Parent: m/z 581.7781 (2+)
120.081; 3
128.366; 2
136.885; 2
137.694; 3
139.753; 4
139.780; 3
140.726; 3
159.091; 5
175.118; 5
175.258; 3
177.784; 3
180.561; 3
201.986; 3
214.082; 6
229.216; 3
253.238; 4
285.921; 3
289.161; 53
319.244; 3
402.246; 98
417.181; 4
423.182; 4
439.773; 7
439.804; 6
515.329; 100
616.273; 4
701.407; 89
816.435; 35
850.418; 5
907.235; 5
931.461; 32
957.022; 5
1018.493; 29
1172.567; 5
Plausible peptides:
  GSSDDWLIGGR [99%]
Modified residues: none; Theoretical neutral mass: 1161.5415 Da; Error: +0.2 ppm; Matched intensity: 83%; Bonds covered: 8 of 10; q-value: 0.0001; Observed mass: 1161.542 Da; Order taken from the database: G1-S2
Ions assigned: 175.118 [y1]; 289.161 [y3]; 402.246 [y4]; 515.329 [y5]; 701.407 [y6]; 816.435 [y7]; 931.461 [y8]; 1018.493 [y9]; 214.082 [b3-H2O]; 159.091 [imm. W]

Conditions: Species: Arabidopsis thaliana. Conditions of this sample: strain: Col-0; extract: anti-YFP co-immunoprecipitate. The peptides result from digestion with trypsin. Instrument | Q Exactive. Fragment m/z values are singly charged equivalents where a charge could be assigned, and as recorded otherwise.